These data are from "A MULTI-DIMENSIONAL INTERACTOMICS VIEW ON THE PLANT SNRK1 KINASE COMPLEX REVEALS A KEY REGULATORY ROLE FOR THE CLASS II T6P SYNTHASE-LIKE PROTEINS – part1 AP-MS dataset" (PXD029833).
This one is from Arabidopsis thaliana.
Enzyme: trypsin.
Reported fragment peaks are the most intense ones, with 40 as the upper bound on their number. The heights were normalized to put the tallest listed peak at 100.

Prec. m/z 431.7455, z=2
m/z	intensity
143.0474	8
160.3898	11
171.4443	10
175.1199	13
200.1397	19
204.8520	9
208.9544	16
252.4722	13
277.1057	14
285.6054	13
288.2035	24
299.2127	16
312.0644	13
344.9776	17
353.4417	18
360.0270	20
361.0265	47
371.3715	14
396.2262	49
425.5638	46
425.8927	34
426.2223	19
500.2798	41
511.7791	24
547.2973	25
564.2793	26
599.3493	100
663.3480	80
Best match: KALDM[Oxidation]IR (confidence 0.55); or another sequence or form (confidence 0.45)
Ion assignments:
y1	175.12
b2	200.14
y2	288.20
y5-CH4SO	599.35
y5	663.35